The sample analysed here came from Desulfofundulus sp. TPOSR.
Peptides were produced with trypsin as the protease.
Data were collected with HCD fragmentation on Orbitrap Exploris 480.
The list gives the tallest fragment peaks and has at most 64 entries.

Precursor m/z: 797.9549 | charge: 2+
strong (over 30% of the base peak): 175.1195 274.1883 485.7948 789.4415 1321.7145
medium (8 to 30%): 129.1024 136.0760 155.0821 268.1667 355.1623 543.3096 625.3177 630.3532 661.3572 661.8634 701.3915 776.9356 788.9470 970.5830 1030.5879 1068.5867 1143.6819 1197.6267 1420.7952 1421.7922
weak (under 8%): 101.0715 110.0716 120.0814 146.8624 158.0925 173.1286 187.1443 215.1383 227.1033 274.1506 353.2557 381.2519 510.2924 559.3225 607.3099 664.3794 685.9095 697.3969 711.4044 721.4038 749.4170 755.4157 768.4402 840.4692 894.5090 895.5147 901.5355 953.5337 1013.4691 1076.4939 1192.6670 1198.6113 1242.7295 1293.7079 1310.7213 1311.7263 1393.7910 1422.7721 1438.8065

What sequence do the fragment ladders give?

A neutral mass of 1593.895 Da follows from the precursor at m/z 797.9549 with charge 2+.

y series read C-terminus first; origin at water plus a proton (19.018):
y1 175.1195: +156.1017 = R
y2 274.1883: +99.0688 = V
y? 559.3225: +285.1342 = possibly E + R, or V + W
y? 630.3532: +71.0307 = A
y? 701.3915: +71.0383 = A
y? 970.5830: +269.1915 = possibly L/I + R
Step from the final y ion to the whole peptide (MH+): 624.32 = a stretch that the mass alone does not identify

Start at 1.007 (a proton) and follow the b series from the N-terminus:
b2 155.0821: +154.0748 = possibly G + P
b3 268.1667: +113.0846 = L/I
b4 381.2519: +113.0852 = L/I
b5 510.2924: +129.0405 = E
b6 625.3177: +115.0253 = D
b8 894.5090: +269.1913 = possibly L/I + R
b? 1192.6670: +298.1580 = a stretch that the mass alone does not identify
b? 1321.7145: +129.0475 = E
b? 1420.7952: +99.0807 = V
Whole peptide (MH+, less water) minus the last b ion: 156.10 = R

Given the precursor mass, the b ion at 1192.6670 and the y ion at 559.3225 break bonds that are 156.08 apart: possibly G + V

From these steps alone: [154.0748]LLED[269.1913]AA[156.08]EVR. Mass does not tell L from I, so L stands for either.

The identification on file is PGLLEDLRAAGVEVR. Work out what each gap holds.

PG accounts for the 154.0748 gap (calc. 154.074).
LR accounts for the 269.1913 gap (calc. 269.185).
GV accounts for the 156.08 gap (calc. 156.090).
Its calculated mass is 1593.884 Da, and the precursor gives 1593.895.

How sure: 99%
Matched peaks:
y2: 274.1883
y9++: 485.7948
b13: 1321.7145
prec-NH3++: 789.4415
y1: 175.1195
b3: 268.1667
b6: 625.3177
prec-H2O++: 788.9470
y7: 701.3915
y10++: 543.3096
y9: 970.5830
b2: 155.0821
b14 isotope: 1421.7922
y11-NH3: 1197.6267
b14: 1420.7952
b13++ isotope: 661.8634
b13++: 661.3572
y10-NH3: 1068.5867
y6: 630.3532
b5: 510.2924
y5: 559.3225
b6-H2O: 607.3099
b8 isotope: 895.5147
b12: 1192.6670
b8: 894.5090
b4: 381.2519
y1-NH3: 158.0925
y12-NH3 isotope: 1311.7263
y8-NH3: 840.4692
y14++: 749.4170
y12-NH3: 1310.7213
a4: 353.2557
y12++: 664.3794